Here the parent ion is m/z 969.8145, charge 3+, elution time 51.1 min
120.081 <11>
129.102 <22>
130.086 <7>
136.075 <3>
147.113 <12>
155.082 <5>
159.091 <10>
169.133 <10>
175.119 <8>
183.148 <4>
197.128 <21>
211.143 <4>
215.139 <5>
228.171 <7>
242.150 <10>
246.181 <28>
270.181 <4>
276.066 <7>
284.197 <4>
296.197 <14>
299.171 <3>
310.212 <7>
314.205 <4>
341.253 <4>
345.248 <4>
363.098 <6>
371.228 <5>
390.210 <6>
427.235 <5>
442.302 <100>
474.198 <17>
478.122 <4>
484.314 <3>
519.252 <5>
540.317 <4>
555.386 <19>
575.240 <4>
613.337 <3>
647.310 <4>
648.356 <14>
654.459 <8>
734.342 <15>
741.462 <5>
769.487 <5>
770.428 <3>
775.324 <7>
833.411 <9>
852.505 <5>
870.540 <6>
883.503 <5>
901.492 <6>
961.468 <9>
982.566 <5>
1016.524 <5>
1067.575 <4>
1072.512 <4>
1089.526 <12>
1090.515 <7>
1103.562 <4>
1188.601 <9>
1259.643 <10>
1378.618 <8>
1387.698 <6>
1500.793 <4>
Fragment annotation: y1 +K at 147.113, y2 +V at 246.181, y3 +V at 345.248, y6 +WLP at 741.462, y7 +C[+57.0215] at 901.492, y8 +D at 1016.524, y9 +S at 1103.562, y11 +DC[+57.0215] at 1378.618, b2 +VK at 228.171, b3 +L at 341.253, b4 +T at 442.302, b5 +L at 555.386, b6 +V at 654.459, b7 +D at 769.487, b8 +T at 870.540, y1-18 at 129.102, y1-17 at 130.086, b2-17 at 211.143, b8-18 at 852.505, int PG at 155.082, int PV-28 at 169.133, int PV at 197.128, int LT at 215.139, int DC[+57.0215] at 276.066, int PVV at 296.197, int LPV at 310.212, int TLV at 314.205, int DC[+57.0215]S at 363.098, int PGFGD at 474.198, int DC[+57.0215]SD at 478.122, immonium F at 120.081, immonium W at 159.091
Call: VKLTLVDTPGFGDSVDC[+57.0215]SDC[+57.0215]WLPVVK
Posterior probability: 99%
Modified residues: carbamidomethylation on C17 and carbamidomethylation on C20; Formula: C129H203N31O41S2; Calculated mass: 2906.4194 Da; Precursor mass error: +0.8 ppm; Intensity explained: 66%; Backbone bonds with an ion: 15 of 25; Measured neutral mass: 2906.422 Da; Residues the ladder does not order: V1-K2, P9-V15, D16-C17, W21-P23
Probably mixed in: LQNASKQIVQNAILQAVQQVSQESQR (3+, m/z 970.19): y1 at 175.119, b2 at 242.150, y3 at 390.210, y4 at 519.252, y5 at 647.310, y6 at 734.342, y7 at 833.411, b8 at 883.503, y8 at 961.468, b9 at 982.566, y9 at 1089.526, y10 at 1188.601, y12 at 1387.698

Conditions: Precursor fragmentation: HCD. Sample: chemically synthesised peptides.